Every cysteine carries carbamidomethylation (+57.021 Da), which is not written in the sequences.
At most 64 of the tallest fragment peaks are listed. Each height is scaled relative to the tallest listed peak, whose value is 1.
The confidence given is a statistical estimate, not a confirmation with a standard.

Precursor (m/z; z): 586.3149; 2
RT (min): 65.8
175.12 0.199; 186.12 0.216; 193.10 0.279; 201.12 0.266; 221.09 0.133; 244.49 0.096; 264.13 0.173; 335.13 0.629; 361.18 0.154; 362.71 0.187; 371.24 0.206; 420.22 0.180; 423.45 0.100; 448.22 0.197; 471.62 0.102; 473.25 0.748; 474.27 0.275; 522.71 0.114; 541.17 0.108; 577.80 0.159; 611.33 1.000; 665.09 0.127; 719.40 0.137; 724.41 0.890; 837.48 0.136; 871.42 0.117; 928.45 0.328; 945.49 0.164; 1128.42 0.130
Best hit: YGNIIHLGER
Estimated probability: 99%
Other candidates: n/a
Mods: none | Elemental formula: C52H82N16O15 | Precursor error: +0.6 ppm | Cleavages seen: 7 of 9 | Protein match: Acetyl-CoA carboxylase biotin carboxylase subunit (ENJ61_03805, A0A7C5L2I7) | Taxon: Aquifex aeolicus | Stretches of unproven order: Y1-G2, G8-E9
Peak labels:
- y1, 175.12
- y3, 361.18
- y4, 474.27
- y5, 611.33
- y6, 724.41
- y6^2, 362.71
- y7, 837.48
- b2, 221.09
- b3, 335.13
- b4, 448.22
- a2, 193.10
- a4, 420.22
- p-17^2, 577.80

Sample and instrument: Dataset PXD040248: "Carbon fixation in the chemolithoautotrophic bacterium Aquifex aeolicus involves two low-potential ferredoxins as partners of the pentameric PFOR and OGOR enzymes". Sample from Aquifex aeolicus. Conditions of this sample: strain: VF5; material: cells; medium: SME mineral medium with H2/CO2 and thiosulfate; time: late exponential phase; extract: soluble fraction. Cleaved with trypsin. The spectra come from Q Exactive, and fragmentation was by HCD.